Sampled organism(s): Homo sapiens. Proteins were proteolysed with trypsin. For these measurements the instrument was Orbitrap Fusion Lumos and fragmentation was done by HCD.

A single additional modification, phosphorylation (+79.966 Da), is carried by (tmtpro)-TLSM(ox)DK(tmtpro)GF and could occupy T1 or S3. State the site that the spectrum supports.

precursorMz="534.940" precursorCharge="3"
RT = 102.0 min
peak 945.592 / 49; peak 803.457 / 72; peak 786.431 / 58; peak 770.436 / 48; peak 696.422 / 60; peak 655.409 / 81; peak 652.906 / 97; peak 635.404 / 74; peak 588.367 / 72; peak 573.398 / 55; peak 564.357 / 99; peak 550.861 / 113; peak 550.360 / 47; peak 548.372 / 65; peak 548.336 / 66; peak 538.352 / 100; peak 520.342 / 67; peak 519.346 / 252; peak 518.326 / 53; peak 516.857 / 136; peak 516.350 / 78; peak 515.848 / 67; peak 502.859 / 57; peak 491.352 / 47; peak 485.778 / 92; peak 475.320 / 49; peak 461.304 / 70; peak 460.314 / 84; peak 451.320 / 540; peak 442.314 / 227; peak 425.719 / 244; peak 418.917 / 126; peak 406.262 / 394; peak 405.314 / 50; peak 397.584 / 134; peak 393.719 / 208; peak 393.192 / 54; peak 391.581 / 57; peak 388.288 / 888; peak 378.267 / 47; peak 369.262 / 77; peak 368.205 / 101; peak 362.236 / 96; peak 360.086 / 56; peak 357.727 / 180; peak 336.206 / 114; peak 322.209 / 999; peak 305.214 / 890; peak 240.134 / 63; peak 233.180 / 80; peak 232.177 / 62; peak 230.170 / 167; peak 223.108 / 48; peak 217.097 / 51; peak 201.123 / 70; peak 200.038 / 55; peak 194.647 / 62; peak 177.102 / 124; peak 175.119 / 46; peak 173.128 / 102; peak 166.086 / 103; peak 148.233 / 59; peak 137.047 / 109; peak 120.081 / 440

Modification at S3 explains b(1) at 406.262 and b(2) at 519.346; modification at T1 does not. The modification is placed on S3, which gives (tmtpro)-TLS(ph)M(ox)DK(tmtpro)GF.

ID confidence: 0.99
Peak annotations: 305.214 is cleaved tag | 120.081 is immonium F | 406.262 is b(1) | 519.346 is b(2) | 166.086 is y(1) | 655.409 is y(3) | 588.367 is b(3)-H3PO4 | 770.436 is y(4) | 223.108 is y(2) | 491.352 is a(2) | 378.267 is a(1)